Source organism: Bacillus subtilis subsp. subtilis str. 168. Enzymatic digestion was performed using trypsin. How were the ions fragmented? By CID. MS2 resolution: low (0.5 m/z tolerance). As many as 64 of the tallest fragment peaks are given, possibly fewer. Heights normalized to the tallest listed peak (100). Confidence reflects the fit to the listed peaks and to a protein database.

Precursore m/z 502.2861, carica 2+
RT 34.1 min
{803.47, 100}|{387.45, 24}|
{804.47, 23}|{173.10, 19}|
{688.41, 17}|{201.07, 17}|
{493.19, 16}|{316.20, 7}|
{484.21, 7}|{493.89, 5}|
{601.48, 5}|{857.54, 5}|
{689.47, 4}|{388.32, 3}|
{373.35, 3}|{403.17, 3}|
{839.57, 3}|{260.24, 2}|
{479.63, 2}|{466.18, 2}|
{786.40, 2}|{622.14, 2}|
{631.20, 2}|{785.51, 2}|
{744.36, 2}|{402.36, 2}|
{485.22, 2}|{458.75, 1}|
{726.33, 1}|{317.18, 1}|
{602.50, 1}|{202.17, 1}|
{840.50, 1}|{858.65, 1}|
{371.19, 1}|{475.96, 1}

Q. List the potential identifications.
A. SLDSVELIK
Assignment confidence: 0.99
Other candidates: n/a

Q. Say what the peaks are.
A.
y2	260.24
y3	373.35
y5	601.48
y6	688.41
y7	803.47
b2	201.07
b3	316.20
b4	403.17
b7	744.36
b8	857.54
b5-H2O	484.21
b8-H2O	839.57
a2	173.10
prec-H2O++	493.19
b5-H2O 13C	485.22
y5 13C	602.50
y6 13C	689.47
y7 13C	804.47
b8-H2O 13C	840.50
b8 13C	858.65

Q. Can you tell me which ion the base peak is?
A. The peak at m/z 803.47 is the ion y7, which here means the last 7 residues (DSVELIK), charge 1+.

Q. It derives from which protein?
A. General stress protein Ctc (ctc, P14194), residues 41 to 49.

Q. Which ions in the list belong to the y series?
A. y2, y3, y5, y6 and y7.